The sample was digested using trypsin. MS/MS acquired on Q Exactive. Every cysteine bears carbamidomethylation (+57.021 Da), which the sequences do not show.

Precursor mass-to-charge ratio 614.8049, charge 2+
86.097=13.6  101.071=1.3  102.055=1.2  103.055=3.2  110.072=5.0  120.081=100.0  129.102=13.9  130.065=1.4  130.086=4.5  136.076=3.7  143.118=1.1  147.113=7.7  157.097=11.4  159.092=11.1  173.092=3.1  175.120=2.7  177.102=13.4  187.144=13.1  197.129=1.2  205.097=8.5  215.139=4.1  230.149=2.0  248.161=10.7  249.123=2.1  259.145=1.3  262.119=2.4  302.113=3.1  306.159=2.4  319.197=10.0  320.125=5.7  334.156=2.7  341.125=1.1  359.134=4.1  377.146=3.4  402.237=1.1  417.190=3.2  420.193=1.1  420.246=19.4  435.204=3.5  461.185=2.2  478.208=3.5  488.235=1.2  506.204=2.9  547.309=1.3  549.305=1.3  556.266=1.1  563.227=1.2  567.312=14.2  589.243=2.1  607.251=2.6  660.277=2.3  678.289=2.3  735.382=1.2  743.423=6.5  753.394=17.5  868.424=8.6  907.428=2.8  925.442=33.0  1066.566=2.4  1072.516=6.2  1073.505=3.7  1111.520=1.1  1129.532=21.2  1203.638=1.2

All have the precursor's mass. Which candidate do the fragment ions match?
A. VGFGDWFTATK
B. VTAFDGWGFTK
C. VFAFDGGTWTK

A.

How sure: very high
Fragment annotation:
- 120.081: imm(F)
- 925.442: y8
- 1129.532: y10
- 420.246: y4
- 753.394: y6
- 567.312: y5
- 129.102: a2
- 177.102: int GF-CO
- 157.097: b2
- 159.092: imm(W)
- 248.161: y2
- 319.197: y3
- 868.424: y7
- 205.097: int GF
- 147.113: y1
- 1072.516: y9
- 320.125: int FGD
- 130.086: y1-NH3
- 359.134: int GDW
- 435.204: int WFT
- 377.146: int GFGD
- 417.190: int WFT-H2O
- 173.092: int TA
- 302.113: int DW
- 506.204: int FGDW
- 907.428: y8-H2O
- 334.156: int WF
- 262.119: int GFG
- 306.159: int WF-CO
- 249.123: int FT
- 230.149: y2-H2O
- 549.305: y5-H2O
- 735.382: y6-H2O
- 402.237: y4-H2O
- 556.266: y10-H2O 2+
- 1111.520: y10-H2O